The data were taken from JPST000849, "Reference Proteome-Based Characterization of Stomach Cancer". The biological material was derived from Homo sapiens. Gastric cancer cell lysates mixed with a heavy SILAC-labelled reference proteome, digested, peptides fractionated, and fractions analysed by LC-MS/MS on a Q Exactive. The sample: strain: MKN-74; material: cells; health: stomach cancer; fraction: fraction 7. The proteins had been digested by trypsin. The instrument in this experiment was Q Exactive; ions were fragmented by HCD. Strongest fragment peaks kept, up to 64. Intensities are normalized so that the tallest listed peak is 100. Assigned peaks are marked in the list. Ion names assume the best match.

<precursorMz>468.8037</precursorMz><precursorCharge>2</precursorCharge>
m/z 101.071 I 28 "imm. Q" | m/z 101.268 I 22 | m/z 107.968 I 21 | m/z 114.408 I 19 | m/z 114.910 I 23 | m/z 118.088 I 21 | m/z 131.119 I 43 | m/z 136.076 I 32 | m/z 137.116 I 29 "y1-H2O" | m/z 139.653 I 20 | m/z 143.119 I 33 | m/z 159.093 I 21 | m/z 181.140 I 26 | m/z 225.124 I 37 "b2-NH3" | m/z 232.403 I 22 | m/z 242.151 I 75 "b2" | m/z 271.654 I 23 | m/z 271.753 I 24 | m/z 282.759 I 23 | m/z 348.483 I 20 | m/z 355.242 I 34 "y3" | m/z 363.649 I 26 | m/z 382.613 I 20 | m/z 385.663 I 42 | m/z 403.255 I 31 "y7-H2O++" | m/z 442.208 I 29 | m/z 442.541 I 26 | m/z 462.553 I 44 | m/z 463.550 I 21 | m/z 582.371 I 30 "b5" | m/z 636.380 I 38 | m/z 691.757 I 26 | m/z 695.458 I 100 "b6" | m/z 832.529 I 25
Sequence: LQLVQLSK[+8.0142]
P(correct): 45%
Observed mass: 935.593 Da